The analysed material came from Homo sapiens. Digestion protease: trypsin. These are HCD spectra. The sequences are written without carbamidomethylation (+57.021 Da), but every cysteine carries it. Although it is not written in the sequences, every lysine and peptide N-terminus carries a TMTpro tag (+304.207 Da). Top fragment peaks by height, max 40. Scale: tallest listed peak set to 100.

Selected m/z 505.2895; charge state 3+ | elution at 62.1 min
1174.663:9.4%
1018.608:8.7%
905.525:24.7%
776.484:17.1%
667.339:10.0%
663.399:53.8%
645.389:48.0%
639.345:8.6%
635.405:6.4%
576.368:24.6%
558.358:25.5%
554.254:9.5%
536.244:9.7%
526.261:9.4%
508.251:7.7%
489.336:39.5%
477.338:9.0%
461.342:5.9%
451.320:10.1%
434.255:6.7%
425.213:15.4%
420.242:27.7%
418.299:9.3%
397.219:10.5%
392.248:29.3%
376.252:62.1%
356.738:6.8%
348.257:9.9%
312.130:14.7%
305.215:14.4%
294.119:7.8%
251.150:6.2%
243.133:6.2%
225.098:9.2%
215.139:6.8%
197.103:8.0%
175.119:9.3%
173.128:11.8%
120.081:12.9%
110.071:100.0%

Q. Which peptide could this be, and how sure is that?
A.
- TGLSLEVATYR: 0.98

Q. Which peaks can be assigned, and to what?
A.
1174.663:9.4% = ?
1018.608:8.7% = ?
905.525:24.7% = b6
776.484:17.1% = b5
667.339:10.0% = ?
663.399:53.8% = b4
645.389:48.0% = b4-H2O
639.345:8.6% = ?
635.405:6.4% = a4
576.368:24.6% = b3
558.358:25.5% = b3-H2O
554.254:9.5% = ?
536.244:9.7% = ?
526.261:9.4% = ?
508.251:7.7% = ?
489.336:39.5% = ?
477.338:9.0% = ?
461.342:5.9% = ?
451.320:10.1% = ?
434.255:6.7% = ?
425.213:15.4% = ?
420.242:27.7% = ?
418.299:9.3% = ?
397.219:10.5% = ?
392.248:29.3% = ?
376.252:62.1% = ?
356.738:6.8% = ?
348.257:9.9% = ?
312.130:14.7% = ?
305.215:14.4% = whole tag
294.119:7.8% = ?
251.150:6.2% = ?
243.133:6.2% = ?
225.098:9.2% = ?
215.139:6.8% = ?
197.103:8.0% = ?
175.119:9.3% = y1
173.128:11.8% = ?
120.081:12.9% = ?
110.071:100.0% = ?

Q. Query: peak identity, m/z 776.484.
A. The ion b5 accounts for m/z 776.484: the first 5 residues (TGLSL), charge 1+.

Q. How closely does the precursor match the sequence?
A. The calculated m/z is 505.2897, so the error is -0.4 ppm.